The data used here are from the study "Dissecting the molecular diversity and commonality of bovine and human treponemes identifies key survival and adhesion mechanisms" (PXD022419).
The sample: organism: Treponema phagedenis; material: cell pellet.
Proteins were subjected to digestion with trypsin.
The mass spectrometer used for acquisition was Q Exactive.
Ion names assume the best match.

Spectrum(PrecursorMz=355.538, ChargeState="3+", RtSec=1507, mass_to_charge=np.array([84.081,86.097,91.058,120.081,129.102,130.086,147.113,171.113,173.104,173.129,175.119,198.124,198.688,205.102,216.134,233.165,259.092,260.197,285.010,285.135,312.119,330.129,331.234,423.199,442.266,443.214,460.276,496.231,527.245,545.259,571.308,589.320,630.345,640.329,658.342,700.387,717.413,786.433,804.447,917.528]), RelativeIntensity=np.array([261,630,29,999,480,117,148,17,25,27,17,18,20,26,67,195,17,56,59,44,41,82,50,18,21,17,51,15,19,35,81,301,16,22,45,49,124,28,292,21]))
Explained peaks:
mz,ion
120.081,imm(F)
86.097,imm(L/I)
129.102,y1-H2O
589.320,y5
804.447,y7
84.081,imm(K-NH3)
233.165,a2
147.113,y1
717.413,y6
130.086,y1-NH3
330.129,internal EEA
571.308,y5-H2O
216.134,internal SK
260.197,y2
460.276,y4
331.234,y3
700.387,y6-NH3
312.119,internal EEA-H2O
786.433,y7-H2O
917.528,y8
442.266,y4-H2O
198.124,internal SK-H2O
259.092,internal EE
443.214,internal EEAL
Best candidate: FISKEEALK, 0.99
Bonds covered: 8 of 8
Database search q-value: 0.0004
From protein: Phospho-sugar mutase (pgcA, A0A0B7H150)